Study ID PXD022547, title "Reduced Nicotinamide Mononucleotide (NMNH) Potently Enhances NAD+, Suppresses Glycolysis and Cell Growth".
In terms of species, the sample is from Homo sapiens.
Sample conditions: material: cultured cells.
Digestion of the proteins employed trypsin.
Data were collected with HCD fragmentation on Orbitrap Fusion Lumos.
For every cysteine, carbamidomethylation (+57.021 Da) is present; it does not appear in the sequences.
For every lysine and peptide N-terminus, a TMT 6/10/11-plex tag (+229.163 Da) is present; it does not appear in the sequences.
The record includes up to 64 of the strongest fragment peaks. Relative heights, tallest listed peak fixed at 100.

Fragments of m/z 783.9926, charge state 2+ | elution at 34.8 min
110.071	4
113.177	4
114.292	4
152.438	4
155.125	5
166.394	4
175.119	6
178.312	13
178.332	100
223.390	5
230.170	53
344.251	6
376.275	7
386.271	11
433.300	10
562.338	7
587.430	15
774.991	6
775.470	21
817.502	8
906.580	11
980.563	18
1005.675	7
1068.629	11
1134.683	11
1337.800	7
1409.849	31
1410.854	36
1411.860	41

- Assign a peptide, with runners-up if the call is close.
  KYGVVEGK, probability 99%

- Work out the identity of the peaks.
  376.275 (y1) | 433.300 (y2) | 562.338 (y3) | 817.502 (y6) | 980.563 (y7) | 587.430 (b1) | 906.580 (b4) | 1134.683 (b6) | 774.991 (p-H2O^2) | 775.470 (p-NH3^2) | 230.170 (tag ion)

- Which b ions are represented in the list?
  b1, b4 and b6.

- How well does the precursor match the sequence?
  theoretical_mz=783.9948; error=-2.8 ppm.

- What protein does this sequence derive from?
  Fructose-2,6-bisphosphatase TIGAR (TIGAR, Q9NQ88), residues 91 to 98.

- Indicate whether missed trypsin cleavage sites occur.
  Yes, 1: after K1.